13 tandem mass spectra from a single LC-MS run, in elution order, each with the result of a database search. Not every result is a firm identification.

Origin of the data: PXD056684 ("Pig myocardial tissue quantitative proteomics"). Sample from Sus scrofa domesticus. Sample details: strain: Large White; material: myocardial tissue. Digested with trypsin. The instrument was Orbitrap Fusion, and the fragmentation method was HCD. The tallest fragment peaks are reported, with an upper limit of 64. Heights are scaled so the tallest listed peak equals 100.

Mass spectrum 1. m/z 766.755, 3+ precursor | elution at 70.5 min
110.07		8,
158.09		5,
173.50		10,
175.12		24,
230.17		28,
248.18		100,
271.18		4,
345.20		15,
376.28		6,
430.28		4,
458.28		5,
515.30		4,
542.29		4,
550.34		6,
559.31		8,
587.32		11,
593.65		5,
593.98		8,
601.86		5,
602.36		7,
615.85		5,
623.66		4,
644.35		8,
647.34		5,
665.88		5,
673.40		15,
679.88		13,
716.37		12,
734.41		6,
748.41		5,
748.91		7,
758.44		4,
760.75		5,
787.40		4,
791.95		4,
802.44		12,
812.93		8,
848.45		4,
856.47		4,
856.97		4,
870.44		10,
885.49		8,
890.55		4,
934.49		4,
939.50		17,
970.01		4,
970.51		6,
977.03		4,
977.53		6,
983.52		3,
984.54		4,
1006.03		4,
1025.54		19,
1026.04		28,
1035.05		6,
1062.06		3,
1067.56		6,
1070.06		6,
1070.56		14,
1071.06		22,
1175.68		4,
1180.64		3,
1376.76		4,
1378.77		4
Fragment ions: 175.12 = y1; 458.28 = y4; 812.93 = y15^2+; 934.49 = y18^2+; 430.28 = b2; 673.40 = b5; 856.47 = b15^2+; 1062.06 = b19^2+; 158.09 = y1-NH3; 760.75 = parent-NH3^3+; 230.17 = intact tag; 856.97 = b15^2+ iso1
Match: (tmt)-SLGSVGPSGTLPRSWQPVSR via the M+1 peak
Estimated probability: 40%
Competing matches: nothing close

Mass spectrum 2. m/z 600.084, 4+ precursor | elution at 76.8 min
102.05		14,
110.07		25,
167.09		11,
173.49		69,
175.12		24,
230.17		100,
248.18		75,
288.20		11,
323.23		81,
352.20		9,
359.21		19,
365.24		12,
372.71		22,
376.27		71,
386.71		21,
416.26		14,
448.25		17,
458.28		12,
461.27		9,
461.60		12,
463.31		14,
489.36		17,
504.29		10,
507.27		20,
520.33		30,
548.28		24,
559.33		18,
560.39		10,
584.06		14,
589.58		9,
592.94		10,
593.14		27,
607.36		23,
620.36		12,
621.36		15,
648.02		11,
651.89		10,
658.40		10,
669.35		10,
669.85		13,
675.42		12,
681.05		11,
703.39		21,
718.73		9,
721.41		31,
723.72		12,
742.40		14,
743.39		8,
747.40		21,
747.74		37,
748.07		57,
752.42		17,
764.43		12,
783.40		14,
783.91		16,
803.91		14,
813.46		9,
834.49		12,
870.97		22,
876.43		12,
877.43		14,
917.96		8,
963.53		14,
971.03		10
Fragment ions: 376.27 = y1; 323.23 = y3^2+; 416.26 = y5^2+; 764.43 = y11^2+; 359.21 = b1; 386.71 = b4^2+; 548.28 = b7^2+; 669.35 = b9^2+; 783.40 = b11^2+; 876.43 = b13^2+; 102.05 = imm(E); 230.17 = intact tag; 669.85 = b9^2+ iso1; 783.91 = b11^2+ iso1
Match: (tmt)-ERQEPPEIELDADLRK(tmt) via the M+1 peak
Estimated probability: 98%
Competing matches: nothing close
Calculated mass: 2395.3113 Da
Matched intensity: 31%

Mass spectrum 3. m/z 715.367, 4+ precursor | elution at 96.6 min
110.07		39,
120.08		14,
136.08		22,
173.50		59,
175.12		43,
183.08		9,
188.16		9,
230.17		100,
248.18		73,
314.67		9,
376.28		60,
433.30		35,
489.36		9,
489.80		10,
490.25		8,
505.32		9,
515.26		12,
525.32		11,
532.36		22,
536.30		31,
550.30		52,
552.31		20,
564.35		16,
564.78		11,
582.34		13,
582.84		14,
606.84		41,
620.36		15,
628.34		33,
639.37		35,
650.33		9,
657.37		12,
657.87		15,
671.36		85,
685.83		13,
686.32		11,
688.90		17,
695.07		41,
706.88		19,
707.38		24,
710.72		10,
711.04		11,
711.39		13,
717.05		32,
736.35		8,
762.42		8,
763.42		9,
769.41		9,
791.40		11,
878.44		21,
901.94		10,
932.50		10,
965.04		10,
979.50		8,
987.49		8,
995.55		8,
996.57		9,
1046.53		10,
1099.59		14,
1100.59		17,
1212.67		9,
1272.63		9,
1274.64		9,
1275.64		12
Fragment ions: 175.12 = y1; 650.33 = y5; 763.42 = y6; 878.44 = y7; 1272.63 = y10; 657.37 = b4; 639.37 = b4-H2O; 110.07 = imm(H); 120.08 = imm(F); 230.17 = intact tag
Match: (tmt)-QGIEM(ox)HLFRVETHRDLSTWTR via the M+1 peak
Estimated probability: 25%
Competing matches: (tmt)-Q(deam)GIEM(ox)HLFRVETHRDLSTWTR (20%)

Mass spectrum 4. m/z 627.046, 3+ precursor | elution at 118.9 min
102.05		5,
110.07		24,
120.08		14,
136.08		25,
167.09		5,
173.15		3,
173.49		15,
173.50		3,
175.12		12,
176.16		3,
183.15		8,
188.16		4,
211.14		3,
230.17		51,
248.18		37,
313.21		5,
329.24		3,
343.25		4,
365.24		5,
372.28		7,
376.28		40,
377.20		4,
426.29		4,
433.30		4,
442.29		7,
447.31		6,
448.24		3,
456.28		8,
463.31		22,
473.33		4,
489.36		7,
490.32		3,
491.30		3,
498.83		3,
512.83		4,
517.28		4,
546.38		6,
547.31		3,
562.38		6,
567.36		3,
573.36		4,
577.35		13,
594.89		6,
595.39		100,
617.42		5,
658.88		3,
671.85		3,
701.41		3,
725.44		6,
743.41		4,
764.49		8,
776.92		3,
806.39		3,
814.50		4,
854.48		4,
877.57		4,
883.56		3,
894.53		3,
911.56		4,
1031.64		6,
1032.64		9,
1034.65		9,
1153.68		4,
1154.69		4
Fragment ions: 376.28 = y1; 463.31 = y2; 562.38 = y3; 725.44 = y4; 854.48 = y5; 911.56 = b7; 456.28 = b7^2+; 512.83 = b8^2+; 1153.68 = b9; 577.35 = b9^2+; 658.88 = b10^2+; 595.39 = b3-H2O; 894.53 = b7-NH3; 743.41 = b12-NH3^2+; 883.56 = a7; 102.05 = imm(E); 136.08 = imm(Y); 230.17 = intact tag; 1154.69 = b9 iso1
Match: (tmt)-RINIGGALEYVSK(tmt) via the M+1 peak
Estimated probability: 98%
Competing matches: nothing close
Calculated mass: 1877.1140 Da
Matched intensity: 51%

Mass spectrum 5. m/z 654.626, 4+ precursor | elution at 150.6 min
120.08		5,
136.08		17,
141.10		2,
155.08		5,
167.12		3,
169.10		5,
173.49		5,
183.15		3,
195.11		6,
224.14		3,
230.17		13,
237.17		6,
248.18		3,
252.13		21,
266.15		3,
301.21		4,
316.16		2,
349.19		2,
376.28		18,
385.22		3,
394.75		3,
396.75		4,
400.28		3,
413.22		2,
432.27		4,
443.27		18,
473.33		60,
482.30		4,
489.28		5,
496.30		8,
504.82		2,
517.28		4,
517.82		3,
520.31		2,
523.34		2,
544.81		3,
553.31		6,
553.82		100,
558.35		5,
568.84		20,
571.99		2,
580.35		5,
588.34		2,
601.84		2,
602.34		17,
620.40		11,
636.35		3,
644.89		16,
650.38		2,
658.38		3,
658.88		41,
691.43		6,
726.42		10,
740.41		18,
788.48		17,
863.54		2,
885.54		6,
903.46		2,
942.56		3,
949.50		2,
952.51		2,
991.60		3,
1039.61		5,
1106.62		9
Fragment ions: -
Match: unidentified

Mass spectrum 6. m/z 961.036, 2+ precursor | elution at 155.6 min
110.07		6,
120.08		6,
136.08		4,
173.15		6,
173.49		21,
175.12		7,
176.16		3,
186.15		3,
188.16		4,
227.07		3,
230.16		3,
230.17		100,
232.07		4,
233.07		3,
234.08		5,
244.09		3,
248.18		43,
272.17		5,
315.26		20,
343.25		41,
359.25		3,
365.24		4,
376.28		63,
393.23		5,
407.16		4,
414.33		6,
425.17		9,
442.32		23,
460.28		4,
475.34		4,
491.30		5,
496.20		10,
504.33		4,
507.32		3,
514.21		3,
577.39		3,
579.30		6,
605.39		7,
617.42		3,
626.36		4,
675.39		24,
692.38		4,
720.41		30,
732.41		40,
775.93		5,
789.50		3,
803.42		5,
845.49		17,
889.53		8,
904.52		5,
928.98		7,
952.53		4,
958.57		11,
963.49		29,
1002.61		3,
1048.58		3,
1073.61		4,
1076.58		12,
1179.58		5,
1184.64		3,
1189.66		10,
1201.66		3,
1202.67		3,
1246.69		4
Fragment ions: 376.28 = y1; 491.30 = y2; 675.39 = y4; 732.41 = y5; 845.49 = y6; 958.57 = y7; 1201.66 = y9; 343.25 = b1; 442.32 = b2; 605.39 = b3; 720.41 = b4; 963.49 = b6; 1076.58 = b7; 1189.66 = b8; 1246.69 = b9; 359.25 = y1-NH3; 1184.64 = y9-NH3; 315.26 = a1; 414.33 = a2; 577.39 = a3; 1048.58 = a7; 952.53 = parent-NH3^2+; 244.09 = int(DQ); 407.16 = int(YDQ); 136.08 = imm(Y); 230.17 = intact tag
Match: (tmt)-LVYDQDLLGPSDK(tmt)
Estimated probability: 99%
Competing matches: nothing close
Calculated mass: 1920.0610 Da
Matched intensity: 67%

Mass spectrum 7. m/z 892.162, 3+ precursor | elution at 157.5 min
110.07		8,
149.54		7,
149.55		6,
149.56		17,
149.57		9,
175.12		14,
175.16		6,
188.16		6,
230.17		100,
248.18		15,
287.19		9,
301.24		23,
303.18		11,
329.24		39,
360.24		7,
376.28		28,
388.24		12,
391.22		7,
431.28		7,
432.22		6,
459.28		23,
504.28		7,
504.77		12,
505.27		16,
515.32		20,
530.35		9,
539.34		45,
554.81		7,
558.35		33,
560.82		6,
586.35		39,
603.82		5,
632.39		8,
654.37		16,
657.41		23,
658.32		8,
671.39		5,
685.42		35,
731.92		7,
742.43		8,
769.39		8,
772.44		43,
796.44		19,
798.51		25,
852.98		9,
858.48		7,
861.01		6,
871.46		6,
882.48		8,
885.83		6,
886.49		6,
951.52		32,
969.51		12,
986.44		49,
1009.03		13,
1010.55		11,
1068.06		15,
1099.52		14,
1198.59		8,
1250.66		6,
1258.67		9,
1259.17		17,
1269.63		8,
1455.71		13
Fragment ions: 376.28 = y1; 539.34 = y2; 654.37 = y3; 769.39 = y4; 882.48 = y5; 969.51 = y6; 858.48 = y10^2+; 951.52 = y12^2+; 1009.03 = y13^2+; 287.19 = b1; 388.24 = b2; 459.28 = b3; 558.35 = b4; 657.41 = b5; 772.44 = b6; 731.92 = b10^2+; 796.44 = b11^2+; 852.98 = b12^2+; 1010.55 = b15^2+; 1068.06 = b16^2+; 360.24 = a2; 431.28 = a3; 530.35 = a4; 885.83 = parent-H2O^3+; 230.17 = intact tag
Match: (tmt)-GTAVVN(deam)GEFK(tmt)ELSLDDYK(tmt) via the M+1 peak
Estimated probability: 90%
Competing matches: nothing close
Calculated mass: 2672.4517 Da
Matched intensity: 49%

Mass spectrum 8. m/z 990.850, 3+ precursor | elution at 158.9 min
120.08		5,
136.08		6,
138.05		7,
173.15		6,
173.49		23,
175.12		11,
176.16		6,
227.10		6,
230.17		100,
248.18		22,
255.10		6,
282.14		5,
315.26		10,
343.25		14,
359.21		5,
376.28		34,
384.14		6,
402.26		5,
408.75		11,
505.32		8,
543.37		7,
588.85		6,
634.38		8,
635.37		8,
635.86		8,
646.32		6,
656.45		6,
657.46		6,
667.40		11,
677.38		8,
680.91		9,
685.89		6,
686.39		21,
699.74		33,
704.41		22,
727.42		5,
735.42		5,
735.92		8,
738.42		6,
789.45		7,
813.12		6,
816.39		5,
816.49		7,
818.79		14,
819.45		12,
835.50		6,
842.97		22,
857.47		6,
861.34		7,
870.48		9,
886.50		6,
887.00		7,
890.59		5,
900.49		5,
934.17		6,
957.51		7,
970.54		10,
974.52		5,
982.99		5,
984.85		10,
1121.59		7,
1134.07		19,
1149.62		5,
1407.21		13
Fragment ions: 376.28 = y1; 505.32 = y2; 704.41 = y4; 819.45 = y5; 588.85 = y6^2+; 680.91 = y8^2+; 870.48 = y11^2+; 402.26 = b2; 646.32 = b4; 1134.07 = b15^2+; 984.85 = parent-H2O^3+; 136.08 = imm(Y); 230.17 = intact tag
Match: (tmt)-ATEDELDK(succ)YSEALK(tmt)DAQEK(tmt)
Estimated probability: 80%
Competing matches: nothing close

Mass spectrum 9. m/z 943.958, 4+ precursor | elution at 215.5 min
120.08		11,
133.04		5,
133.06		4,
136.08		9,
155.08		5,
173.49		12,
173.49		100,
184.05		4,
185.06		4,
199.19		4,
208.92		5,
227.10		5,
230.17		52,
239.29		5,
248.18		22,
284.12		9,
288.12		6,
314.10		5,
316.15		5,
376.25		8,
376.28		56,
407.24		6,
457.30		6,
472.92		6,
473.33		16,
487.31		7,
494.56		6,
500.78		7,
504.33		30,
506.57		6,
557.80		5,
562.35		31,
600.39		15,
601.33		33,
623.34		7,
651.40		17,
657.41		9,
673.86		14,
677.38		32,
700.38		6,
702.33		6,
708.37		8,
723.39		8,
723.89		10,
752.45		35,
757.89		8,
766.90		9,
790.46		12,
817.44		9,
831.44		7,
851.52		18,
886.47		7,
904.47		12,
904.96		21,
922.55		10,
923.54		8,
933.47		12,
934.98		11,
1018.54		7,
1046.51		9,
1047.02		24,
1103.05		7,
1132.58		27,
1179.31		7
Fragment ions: 376.28 = y1; 562.35 = y2; 677.38 = y3; 790.46 = y4; 601.33 = b7^2+; 723.39 = b9^2+; 766.90 = b10^2+; 904.96 = b12^2+; 933.47 = b13^2+; 1046.51 = b15^2+; 1103.05 = b16^2+; 757.89 = b10-H2O^2+; 831.44 = b11-H2O^2+; 284.12 = int(ADP); 120.08 = imm(F); 133.04 = imm(C(cam)); 230.17 = intact tag; 723.89 = b9^2+ iso1; 1047.02 = b15^2+ iso1
Match: (tmt)-SEPDK(tmt)ADPFSFEGPEIVDC(cam)DGC(cam)AIDWK(tmt) via the M+1 peak
Estimated probability: 90%
Competing matches: nothing close
Calculated mass: 3770.8053 Da
Matched intensity: 40%
Source protein: Nucleosome assembly protein 1 like 4 (NAP1L4, A0A5G2QGC0)

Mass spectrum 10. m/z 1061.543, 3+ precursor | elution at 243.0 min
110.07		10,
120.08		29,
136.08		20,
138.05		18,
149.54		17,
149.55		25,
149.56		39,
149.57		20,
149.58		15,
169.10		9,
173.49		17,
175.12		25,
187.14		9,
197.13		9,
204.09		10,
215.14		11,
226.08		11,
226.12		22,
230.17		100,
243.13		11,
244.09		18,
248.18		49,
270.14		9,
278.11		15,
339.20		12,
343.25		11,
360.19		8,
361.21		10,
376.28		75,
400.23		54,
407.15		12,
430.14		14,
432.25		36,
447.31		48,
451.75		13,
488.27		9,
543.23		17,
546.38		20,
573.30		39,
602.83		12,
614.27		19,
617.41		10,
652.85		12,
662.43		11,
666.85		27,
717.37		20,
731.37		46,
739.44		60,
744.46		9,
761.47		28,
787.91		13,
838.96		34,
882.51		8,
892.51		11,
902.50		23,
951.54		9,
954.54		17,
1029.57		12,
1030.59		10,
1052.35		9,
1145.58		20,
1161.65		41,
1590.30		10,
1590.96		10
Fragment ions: 376.28 = y1; 447.31 = y2; 546.38 = y3; 761.47 = y5; 892.51 = y6; 1161.65 = y9; 361.21 = b1; 432.25 = b2; 739.44 = b5; 902.50 = b6; 1145.58 = b8; 270.14 = int(TPA); 407.15 = int(YNE); 120.08 = imm(F); 136.08 = imm(Y); 230.17 = intact tag
Match: (tmt)-MAPPIYNEVLEFDDGTPATMSQVAK(tmt)
Estimated probability: 90%
Competing matches: nothing close
Calculated mass: 3181.6081 Da
Matched intensity: 39%

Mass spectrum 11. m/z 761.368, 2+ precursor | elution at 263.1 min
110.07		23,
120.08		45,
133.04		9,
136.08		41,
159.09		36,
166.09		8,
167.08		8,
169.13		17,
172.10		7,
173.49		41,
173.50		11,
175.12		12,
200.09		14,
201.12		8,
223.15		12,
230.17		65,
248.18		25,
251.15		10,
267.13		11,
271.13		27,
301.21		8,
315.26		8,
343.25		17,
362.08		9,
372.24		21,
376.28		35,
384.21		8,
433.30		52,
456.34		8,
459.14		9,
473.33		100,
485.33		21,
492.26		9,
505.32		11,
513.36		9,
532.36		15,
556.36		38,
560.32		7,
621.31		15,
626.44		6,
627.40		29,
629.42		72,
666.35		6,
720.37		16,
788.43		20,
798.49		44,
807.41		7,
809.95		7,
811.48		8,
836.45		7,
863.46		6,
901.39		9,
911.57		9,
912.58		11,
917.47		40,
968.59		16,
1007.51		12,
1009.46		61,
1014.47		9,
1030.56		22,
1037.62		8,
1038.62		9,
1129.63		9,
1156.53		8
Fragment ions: 166.09 = y1; 267.13 = y2; 492.26 = b2; 621.31 = b3; 720.37 = b4; 807.41 = b5; 1009.46 = b7; 1156.53 = b8; 120.08 = imm(F); 230.17 = intact tag
Match: (tmt)-FDEVSSDFVTF
Estimated probability: 90%
Competing matches: nothing close
Calculated mass: 1520.7238 Da
Matched intensity: 19%

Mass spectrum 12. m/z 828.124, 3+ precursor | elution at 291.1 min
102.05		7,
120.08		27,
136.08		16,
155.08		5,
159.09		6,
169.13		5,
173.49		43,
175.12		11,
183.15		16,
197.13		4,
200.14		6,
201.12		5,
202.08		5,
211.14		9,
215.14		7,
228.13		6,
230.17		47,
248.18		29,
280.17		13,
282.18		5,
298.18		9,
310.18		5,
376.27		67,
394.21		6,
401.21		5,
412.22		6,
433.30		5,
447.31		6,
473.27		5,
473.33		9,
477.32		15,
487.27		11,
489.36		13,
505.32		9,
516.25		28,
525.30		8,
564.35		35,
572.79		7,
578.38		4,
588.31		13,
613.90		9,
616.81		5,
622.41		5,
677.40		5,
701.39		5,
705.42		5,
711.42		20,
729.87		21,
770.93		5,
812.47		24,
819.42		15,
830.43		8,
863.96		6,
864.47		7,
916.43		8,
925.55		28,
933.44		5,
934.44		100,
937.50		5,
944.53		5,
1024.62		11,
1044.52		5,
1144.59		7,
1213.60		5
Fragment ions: 376.27 = y1; 477.32 = y2; 564.35 = y3; 711.42 = y4; 812.47 = y5; 925.55 = y6; 1024.62 = y7; 473.27 = b2; 819.42 = b6; 934.44 = b7; 1144.59 = b9; 916.43 = b7-H2O; 1213.60 = b10-H2O; 183.15 = int(PL-CO); 197.13 = int(LT-H2O); 200.14 = int(NL-CO); 201.12 = int(LS); 202.08 = int(SN); 211.14 = int(PL); 215.14 = int(LT); 228.13 = int(NL); 280.17 = int(PLS-H2O); 298.18 = int(PLS); 412.22 = int(PLSN); 525.30 = int(PLSNL); 120.08 = imm(F); 159.09 = imm(W); 230.17 = intact tag
Match: (tmt)-GWSSTADPLSNLVLTFSTK(tmt)
Estimated probability: 99%
Competing matches: nothing close
Calculated mass: 2481.3521 Da
Matched intensity: 60%

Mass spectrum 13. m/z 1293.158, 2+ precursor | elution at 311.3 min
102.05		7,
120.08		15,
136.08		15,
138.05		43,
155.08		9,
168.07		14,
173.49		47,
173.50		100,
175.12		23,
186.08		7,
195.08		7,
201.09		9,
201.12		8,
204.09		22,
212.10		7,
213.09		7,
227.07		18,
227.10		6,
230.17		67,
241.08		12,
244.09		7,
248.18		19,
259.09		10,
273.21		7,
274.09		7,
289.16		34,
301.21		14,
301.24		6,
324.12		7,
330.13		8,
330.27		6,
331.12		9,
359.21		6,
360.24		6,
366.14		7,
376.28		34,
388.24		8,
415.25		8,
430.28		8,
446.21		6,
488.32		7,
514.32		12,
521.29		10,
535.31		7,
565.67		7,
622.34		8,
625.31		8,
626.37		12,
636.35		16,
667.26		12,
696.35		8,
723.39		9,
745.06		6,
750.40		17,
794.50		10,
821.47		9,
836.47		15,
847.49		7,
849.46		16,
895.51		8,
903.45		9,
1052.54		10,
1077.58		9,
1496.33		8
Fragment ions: 175.12 = y1; 289.16 = y2; 903.45 = y8; 301.21 = b1; 388.24 = b2; 535.31 = b3; 636.35 = b4; 750.40 = b5; 849.46 = b6; 1077.58 = b8; 273.21 = a1; 360.24 = a2; 821.47 = a6; 102.05 = imm(E); 120.08 = imm(F); 230.17 = intact tag
Match: (tmt)-ASFTNVIDTQFEVTGLVEDNR via the M+1 peak
Estimated probability: 99%
Competing matches: nothing close
Calculated mass: 2583.3020 Da
Matched intensity: 29%